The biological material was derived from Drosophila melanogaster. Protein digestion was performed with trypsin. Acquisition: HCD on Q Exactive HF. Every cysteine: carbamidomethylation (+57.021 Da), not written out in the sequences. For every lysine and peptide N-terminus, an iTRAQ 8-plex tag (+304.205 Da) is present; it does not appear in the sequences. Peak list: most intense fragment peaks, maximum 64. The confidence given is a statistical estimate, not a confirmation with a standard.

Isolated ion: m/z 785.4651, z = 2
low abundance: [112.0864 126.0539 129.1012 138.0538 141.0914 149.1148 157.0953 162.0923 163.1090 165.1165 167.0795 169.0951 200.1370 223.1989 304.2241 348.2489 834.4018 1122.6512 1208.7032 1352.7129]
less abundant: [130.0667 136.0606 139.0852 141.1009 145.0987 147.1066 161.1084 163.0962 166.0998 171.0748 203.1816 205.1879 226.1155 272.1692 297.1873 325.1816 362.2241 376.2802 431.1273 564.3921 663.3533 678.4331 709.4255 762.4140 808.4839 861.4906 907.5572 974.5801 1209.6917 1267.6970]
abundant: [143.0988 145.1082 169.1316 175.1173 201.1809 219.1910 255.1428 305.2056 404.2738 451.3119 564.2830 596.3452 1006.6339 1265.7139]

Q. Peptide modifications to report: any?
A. No, none.

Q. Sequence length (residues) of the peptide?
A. Residue count: 13.

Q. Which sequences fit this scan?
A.
  GSDVVVIPAGVPR [99%]

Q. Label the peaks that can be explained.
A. 175.1173 (y1), 272.1692 (y2), 596.3452 (y6), 709.4255 (y7), 808.4839 (y8), 907.5572 (y9), 1006.6339 (y10), 1208.7032 (y12), 362.2241 (b1), 564.2830 (b3), 663.3533 (b4), 762.4140 (b5), 861.4906 (b6), 974.5801 (b7), 255.1428 (y2-17), 226.1155 (int(PAG)), 325.1816 (int(PAGV)), 112.0864 (immonium R-17)

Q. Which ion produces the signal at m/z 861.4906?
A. The ion observed at m/z 861.4906 is b6. It represents the first 6 residues (GSDVVV), charge 1+.

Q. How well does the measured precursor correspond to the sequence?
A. That is an error of -2.3 ppm, since the calculated m/z is 785.4669.